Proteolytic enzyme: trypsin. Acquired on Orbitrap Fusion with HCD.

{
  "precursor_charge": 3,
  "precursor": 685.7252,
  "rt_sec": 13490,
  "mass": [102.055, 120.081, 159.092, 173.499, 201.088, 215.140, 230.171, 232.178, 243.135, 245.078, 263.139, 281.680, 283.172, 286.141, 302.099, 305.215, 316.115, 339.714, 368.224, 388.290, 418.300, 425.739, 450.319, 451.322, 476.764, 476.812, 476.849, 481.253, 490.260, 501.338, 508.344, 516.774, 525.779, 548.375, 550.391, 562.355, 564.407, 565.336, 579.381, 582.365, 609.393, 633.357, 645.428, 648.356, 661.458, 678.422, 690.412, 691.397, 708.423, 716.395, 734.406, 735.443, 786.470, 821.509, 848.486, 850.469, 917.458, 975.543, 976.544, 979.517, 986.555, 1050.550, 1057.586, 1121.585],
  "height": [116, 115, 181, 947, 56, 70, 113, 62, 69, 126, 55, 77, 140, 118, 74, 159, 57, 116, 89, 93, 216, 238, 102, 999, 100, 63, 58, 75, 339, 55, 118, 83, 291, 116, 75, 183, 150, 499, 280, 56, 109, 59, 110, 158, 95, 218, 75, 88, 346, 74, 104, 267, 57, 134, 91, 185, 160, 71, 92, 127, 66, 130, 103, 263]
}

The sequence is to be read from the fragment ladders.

Neutral mass 2054.154 Da (precursor m/z 685.7252, 3+).

For the y series, read from the C-terminus and start from water plus a proton (19.018):
y1 451.322: +432.304 = K(+304.21)
y2 579.381: +128.059 = Q
y3 708.423: +129.042 = E
y4 821.509: +113.086 = L/I
From the last y ion to the intact peptide (MH+): 1233.65 = a gap (residues unknown)

Start at 1.007 (a proton) and follow the b series from the N-terminus:
b1 418.300: +417.293 = L/I with the terminal +304.21
b2 565.336: +147.036 = M(+15.99)
b3 678.422: +113.086 = L/I
b4 735.443: +57.021 = G
b5 850.469: +115.026 = D
b6 979.517: +129.048 = E
b7 1050.550: +71.033 = A
b8 1121.585: +71.035 = A

Joining the ladders at b 1121.585 and y 821.509: 113.07 = L/I

The spectrum matches (+304.21)-IM(+15.99)LGDEAALLEQK(+304.21), whose calculated mass is 2054.158 Da. Note that the steps do not separate L from I.

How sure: very strong, 99%
Assignments: 451.322 (y1), 579.381 (y2), 708.423 (y3), 821.509 (y4), 418.300 (b1), 565.336 (b2), 678.422 (b3), 735.443 (b4), 850.469 (b5), 979.517 (b6), 1050.550 (b7), 1121.585 (b8), 562.355 (y2-NH3), 281.680 (y2-NH3²⁺), 690.412 (y3-H2O), 691.397 (y3-NH3), 501.338 (b2-CH4SO), 786.470 (b5-CH4SO), 986.555 (b7-CH4SO), 1057.586 (b8-CH4SO), 201.088 (int EA), 215.140 (int LE-CO), 243.135 (int LE), 245.078 (int DE), 286.141 (int LGD), 302.099 (int GDE), 316.115 (int DEA), 102.055 (E immonium), 305.215 (whole tag)